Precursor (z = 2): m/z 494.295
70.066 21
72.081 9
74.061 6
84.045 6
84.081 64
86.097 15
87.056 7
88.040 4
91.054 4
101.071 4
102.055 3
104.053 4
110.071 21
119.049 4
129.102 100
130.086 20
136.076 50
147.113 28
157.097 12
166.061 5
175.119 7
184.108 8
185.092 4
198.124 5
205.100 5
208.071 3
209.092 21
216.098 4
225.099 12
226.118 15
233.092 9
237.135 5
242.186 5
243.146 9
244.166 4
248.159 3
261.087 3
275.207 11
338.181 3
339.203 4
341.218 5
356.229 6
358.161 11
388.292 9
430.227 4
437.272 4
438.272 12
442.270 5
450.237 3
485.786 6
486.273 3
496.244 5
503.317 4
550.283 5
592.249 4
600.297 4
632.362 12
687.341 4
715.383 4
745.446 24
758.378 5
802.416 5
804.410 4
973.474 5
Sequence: NKIEDIKK
ID confidence: very strong, 99%
Modified residues: none
Formula: C43H78N12O14
Calculated mass: 986.5760 Da
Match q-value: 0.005
Peak assignments:
* 129.102 = y1-H2O
* 84.081 = immonium K-NH3
* 147.113 = y1
* 745.446 = y6
* 130.086 = y1-NH3
* 226.118 = b2-NH3
* 86.097 = immonium L/I
* 632.362 = y5
* 358.161 = internal-IED
* 275.207 = y2
* 243.146 = b2
* 388.292 = y3
* 87.056 = a1
* 356.229 = b3
* 485.786 = p-NH3++
* 84.045 = immonium E-H2O
* 600.297 = b5
* 88.040 = immonium D
* 503.317 = y4
* 437.272 = y7++
* 339.203 = b3-NH3
* 102.055 = immonium E

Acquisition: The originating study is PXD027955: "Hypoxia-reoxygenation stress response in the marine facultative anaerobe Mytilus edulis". Taxon: Mytilus edulis. Digestive gland mitochondria; Pro-Q Diamond phosphoprotein enrichment; short SDS-PAGE, in-gel reduction, alkylation, trypsin digestion, StageTip cleanup; nano-LC reversed phase ESI-MS/MS on Q Exactive Plus, label-free. Recorded for this sample: material: digestive gland mitochondria; extract: phosphoprotein enrichment; treatment: normoxic control. Digestion of the proteins employed trypsin.